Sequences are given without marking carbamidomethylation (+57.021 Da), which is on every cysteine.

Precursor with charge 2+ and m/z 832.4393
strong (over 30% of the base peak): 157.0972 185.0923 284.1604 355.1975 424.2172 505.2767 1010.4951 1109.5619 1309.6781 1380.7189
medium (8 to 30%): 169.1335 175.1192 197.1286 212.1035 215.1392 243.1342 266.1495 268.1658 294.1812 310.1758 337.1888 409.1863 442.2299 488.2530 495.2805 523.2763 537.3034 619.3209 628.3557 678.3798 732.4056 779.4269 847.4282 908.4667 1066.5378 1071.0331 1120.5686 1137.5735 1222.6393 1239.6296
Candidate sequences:
1. SPVASIVYDLNPNFK (confidence 0.99)
Mods: none
Formula: C77H118N18O23
Mass error: +1.4 ppm
Share of listed intensity explained: 75%
Bond coverage: 11 of 14
Measured neutral mass: 1662.864 Da
Ion assignments: y_2 = 294.1812, y_4 = 505.2767, y_5 = 619.3209, y_6 = 732.4056, y_7 = 847.4282, y_7^2 = 424.2172, y_8 = 1010.4951, y_9 = 1109.5619, y_10 = 1222.6393, y_11 = 1309.6781, y_12 = 1380.7189, b_2 = 185.0923, b_3 = 284.1604, b_4 = 355.1975, b_5 = 442.2299, y_4-NH3 = 488.2530, b_3-H2O = 266.1495, b_4-H2O = 337.1888, b_6-H2O = 537.3034, b_12-NH3 = 1239.6296, a_2 = 157.0972, int PV-CO = 169.1335, int PV = 197.1286, int NP = 212.1035, int PVA = 268.1658

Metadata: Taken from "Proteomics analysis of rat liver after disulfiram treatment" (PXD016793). The material is from Rattus norvegicus. Conditions of this sample: strain: Sprague-Dawley; material: liver; treatment: disulfiram; dose: 100 mg/kg body weight; medium: standard diet; time: 12 weeks. Digest: trypsin. Fragment spectra were generated by HCD and measured on Q Exactive.